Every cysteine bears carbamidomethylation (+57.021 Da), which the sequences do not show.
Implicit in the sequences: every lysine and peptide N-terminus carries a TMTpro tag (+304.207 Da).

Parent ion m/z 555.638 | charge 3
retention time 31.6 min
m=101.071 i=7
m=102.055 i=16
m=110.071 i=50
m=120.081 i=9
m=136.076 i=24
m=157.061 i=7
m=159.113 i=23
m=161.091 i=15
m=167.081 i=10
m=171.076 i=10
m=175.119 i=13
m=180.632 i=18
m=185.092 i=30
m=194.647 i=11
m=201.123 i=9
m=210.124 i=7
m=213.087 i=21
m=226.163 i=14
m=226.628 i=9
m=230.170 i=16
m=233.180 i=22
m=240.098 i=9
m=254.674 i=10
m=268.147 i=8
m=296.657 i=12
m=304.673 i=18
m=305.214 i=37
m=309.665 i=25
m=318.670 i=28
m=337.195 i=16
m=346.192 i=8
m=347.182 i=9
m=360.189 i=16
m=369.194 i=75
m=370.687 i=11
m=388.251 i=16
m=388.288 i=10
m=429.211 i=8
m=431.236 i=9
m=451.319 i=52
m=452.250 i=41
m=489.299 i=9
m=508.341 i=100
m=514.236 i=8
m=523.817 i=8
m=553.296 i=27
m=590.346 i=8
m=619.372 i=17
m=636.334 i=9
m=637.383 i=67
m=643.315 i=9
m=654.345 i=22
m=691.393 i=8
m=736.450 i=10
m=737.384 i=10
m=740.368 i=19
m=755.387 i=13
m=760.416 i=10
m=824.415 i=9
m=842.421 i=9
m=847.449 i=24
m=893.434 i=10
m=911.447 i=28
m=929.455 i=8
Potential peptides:
#1 M[Oxidation]TTTSSVEGK (almost certain, 99%)
Elemental formula: C57[13C]14H123N13[15N]4O25S | Intensity explained: 44% | Backbone bonds with an ion: 9 of 9 | Measured neutral mass: 1663.892 Da
Fragment annotation:
m=101.071 i=7 [?]
m=102.055 i=16 [imm E]
m=110.071 i=50 [?]
m=120.081 i=9 [?]
m=136.076 i=24 [?]
m=157.061 i=7 [?]
m=159.113 i=23 [?]
m=161.091 i=15 [?]
m=167.081 i=10 [?]
m=171.076 i=10 [?]
m=175.119 i=13 [?]
m=180.632 i=18 [?]
m=185.092 i=30 [?]
m=194.647 i=11 [?]
m=201.123 i=9 [?]
m=210.124 i=7 [?]
m=213.087 i=21 [?]
m=226.163 i=14 [y1++]
m=226.628 i=9 [?]
m=230.170 i=16 [?]
m=233.180 i=22 [?]
m=240.098 i=9 [?]
m=254.674 i=10 [y2++]
m=268.147 i=8 [?]
m=296.657 i=12 [?]
m=304.673 i=18 [?]
m=305.214 i=37 [whole tag]
m=309.665 i=25 [?]
m=318.670 i=28 [?]
m=337.195 i=16 [?]
m=346.192 i=8 [?]
m=347.182 i=9 [?]
m=360.189 i=16 [?]
m=369.194 i=75 [?]
m=370.687 i=11 [?]
m=388.251 i=16 [?]
m=388.288 i=10 [?]
m=429.211 i=8 [?]
m=431.236 i=9 [?]
m=451.319 i=52 [y1+]
m=452.250 i=41 [b1+]
m=489.299 i=9 [b2-CH4SO+]
m=508.341 i=100 [y2+]
m=514.236 i=8 [?]
m=523.817 i=8 [?]
m=553.296 i=27 [b2+]
m=590.346 i=8 [b3-CH4SO+]
m=619.372 i=17 [y3-H2O+]
m=636.334 i=9 [b3-H2O+]
m=637.383 i=67 [y3+]
m=643.315 i=9 [?]
m=654.345 i=22 [b3+]
m=691.393 i=8 [b4-CH4SO+]
m=736.450 i=10 [y4+]
m=737.384 i=10 [b4-H2O+]
m=740.368 i=19 [?]
m=755.387 i=13 [b4+]
m=760.416 i=10 [?]
m=824.415 i=9 [b5-H2O+]
m=842.421 i=9 [b5+]
m=847.449 i=24 [?]
m=893.434 i=10 [?]
m=911.447 i=28 [b6-H2O+]
m=929.455 i=8 [b6+]

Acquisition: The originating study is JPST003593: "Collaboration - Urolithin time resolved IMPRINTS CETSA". Biological source: Homo sapiens. Recorded for this sample: strain: HEK293; material: cells; fraction: 8. The protein sample was treated with trypsin for digestion. Fragmentation: HCD; instrument: Q Exactive.